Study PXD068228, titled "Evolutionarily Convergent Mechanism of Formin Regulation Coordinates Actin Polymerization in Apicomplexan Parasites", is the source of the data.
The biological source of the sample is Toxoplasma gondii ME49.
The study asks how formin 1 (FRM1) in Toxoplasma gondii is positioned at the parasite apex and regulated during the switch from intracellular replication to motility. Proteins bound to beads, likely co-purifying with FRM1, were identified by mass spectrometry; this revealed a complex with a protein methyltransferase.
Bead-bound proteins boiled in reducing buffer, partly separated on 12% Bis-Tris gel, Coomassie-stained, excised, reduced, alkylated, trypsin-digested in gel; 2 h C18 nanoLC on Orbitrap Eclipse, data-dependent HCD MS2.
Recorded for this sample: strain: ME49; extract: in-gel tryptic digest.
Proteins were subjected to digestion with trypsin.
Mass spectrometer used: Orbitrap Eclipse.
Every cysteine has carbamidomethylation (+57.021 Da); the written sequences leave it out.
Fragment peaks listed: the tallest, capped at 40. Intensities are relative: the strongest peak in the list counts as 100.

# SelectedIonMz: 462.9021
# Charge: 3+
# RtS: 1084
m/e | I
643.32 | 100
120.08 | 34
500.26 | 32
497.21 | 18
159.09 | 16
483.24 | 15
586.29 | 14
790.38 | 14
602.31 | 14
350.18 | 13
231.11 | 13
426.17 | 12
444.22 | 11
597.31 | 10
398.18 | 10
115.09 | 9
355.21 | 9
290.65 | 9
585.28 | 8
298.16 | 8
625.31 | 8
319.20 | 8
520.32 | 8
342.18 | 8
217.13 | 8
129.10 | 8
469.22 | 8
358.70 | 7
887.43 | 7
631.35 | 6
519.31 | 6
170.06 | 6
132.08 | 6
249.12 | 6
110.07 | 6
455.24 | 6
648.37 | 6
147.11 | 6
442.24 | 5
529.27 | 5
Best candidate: WKANPFGGSSHAK [99%]
PTMs: none | Molecular formula: C63H91N19O17 | Theoretical neutral mass: 1385.6840 Da | Bond coverage: 9 of 12 | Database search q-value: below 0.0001 | Source protein: Ribosomal protein RPS23 (RPS23, A0A125YRX2) | Protein positions: 36-48 | Species: Toxoplasma gondii | Residues the ladder does not order: W1-N4
Peaks accounted for: {"110.07": "immonium H", "120.08": "immonium F", "129.10": "y1-H2O", "147.11": "y1", "159.09": "immonium W", "290.65": "b5-NH3++", "298.16": "b2-NH3", "355.21": "y3", "442.24": "y4", "444.22": "y9++", "483.24": "b4-NH3", "500.26": "b4", "529.27": "y5", "585.28": "b11++", "586.29": "y6", "597.31": "b5", "625.31": "y7-H2O", "643.32": "y7", "790.38": "y8", "887.43": "y9"}